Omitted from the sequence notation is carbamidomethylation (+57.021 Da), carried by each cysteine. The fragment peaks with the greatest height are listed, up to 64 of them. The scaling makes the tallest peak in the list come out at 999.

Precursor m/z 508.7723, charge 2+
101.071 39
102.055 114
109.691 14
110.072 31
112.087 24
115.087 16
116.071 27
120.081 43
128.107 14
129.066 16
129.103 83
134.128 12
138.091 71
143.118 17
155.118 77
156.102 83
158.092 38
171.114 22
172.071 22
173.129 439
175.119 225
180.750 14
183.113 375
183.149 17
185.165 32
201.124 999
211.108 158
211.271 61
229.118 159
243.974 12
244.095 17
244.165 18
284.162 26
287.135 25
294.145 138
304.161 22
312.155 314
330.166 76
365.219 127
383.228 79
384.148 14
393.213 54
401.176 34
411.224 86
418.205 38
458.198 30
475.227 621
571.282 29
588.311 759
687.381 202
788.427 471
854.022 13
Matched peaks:
  175.119 y1 +R
  304.161 y2 +E
  418.205 y3 +N
  475.227 y4 +G
  588.311 y5 +L
  687.381 y6 +V
  788.427 y7 +T
  229.118 b2 +EV
  330.166 b3 +T
  158.092 y1-NH3
  287.135 y2-NH3
  401.176 y3-NH3
  458.198 y4-NH3
  571.282 y5-NH3
  211.108 b2-H2O
  312.155 b3-H2O
  411.224 b4-H2O
  102.055 a1
  201.124 a2
  143.118 internal LG-CO
  171.114 internal LG
  172.071 internal GN
  244.095 internal NE
  112.087 imm(R-NH3)
Plausible peptides:
  EVTVLGNER - 99%
PTMs: none; Calculated mass: 1015.5298 Da; Mass error: +0.2 ppm; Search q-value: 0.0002; Protein: Predicted RNA-binding protein containing KH domain (H16_A2449, Q0K8Y3); Residues: 136-144

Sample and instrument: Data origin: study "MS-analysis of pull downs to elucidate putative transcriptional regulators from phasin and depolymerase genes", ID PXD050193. Material from Cupriavidus necator H16 was analysed. Recorded for this sample: strain: Re2058/pCB113 (derived from H16); material: promoter pull-down eluate from crude protein extract; medium: mineral salts medium with canola oil and urea; treatment: promoter DNA pull-down. The proteins had been digested by trypsin. The measurements were made on Q Exactive HF. Multiply charged fragments may be listed at their singly charged m/z, since the data were charge-deconvoluted.